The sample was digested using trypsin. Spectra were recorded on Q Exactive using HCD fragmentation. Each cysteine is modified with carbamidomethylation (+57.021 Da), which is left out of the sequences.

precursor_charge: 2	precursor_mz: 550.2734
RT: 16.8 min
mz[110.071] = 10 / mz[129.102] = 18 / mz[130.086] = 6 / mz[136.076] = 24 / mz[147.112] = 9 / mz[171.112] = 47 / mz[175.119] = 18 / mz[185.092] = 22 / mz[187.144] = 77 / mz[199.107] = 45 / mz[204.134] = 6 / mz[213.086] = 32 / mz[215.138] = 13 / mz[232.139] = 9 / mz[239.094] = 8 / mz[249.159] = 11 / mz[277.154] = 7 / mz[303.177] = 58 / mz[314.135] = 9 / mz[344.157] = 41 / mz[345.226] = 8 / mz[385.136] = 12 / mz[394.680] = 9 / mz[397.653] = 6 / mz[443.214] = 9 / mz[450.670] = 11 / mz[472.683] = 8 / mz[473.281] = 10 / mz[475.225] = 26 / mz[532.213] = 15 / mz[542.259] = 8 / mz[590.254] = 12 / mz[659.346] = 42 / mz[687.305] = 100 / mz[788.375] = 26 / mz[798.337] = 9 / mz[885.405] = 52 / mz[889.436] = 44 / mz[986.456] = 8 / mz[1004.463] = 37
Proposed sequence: TLPTPDGDQR [99%]
PTMs: none; Formula: C45H74N14O18; Share of listed intensity explained: 62%; Backbone bonds with an ion: 7 of 9; Neutral mass: 1098.532 Da
What each peak is:
mz[110.071] = 10 [?] / mz[129.102] = 18 [?] / mz[130.086] = 6 [?] / mz[136.076] = 24 [?] / mz[147.112] = 9 [?] / mz[171.112] = 47 [int(PT-CO)] / mz[175.119] = 18 [y1] / mz[185.092] = 22 [int(PD-CO)] / mz[187.144] = 77 [a2] / mz[199.107] = 45 [int(PT)] / mz[204.134] = 6 [?] / mz[213.086] = 32 [int(PD)] / mz[215.138] = 13 [b2] / mz[232.139] = 9 [?] / mz[239.094] = 8 [?] / mz[249.159] = 11 [?] / mz[277.154] = 7 [?] / mz[303.177] = 58 [y2] / mz[314.135] = 9 [int(TPD)] / mz[344.157] = 41 [y6++] / mz[345.226] = 8 [?] / mz[385.136] = 12 [int(PDGD)] / mz[394.680] = 9 [y7++] / mz[397.653] = 6 [?] / mz[443.214] = 9 [?] / mz[450.670] = 11 [?] / mz[472.683] = 8 [?] / mz[473.281] = 10 [?] / mz[475.225] = 26 [y4] / mz[532.213] = 15 [?] / mz[542.259] = 8 [?] / mz[590.254] = 12 [y5] / mz[659.346] = 42 [?] / mz[687.305] = 100 [y6] / mz[788.375] = 26 [?] / mz[798.337] = 9 [?] / mz[885.405] = 52 [y8] / mz[889.436] = 44 [?] / mz[986.456] = 8 [?] / mz[1004.463] = 37 [?]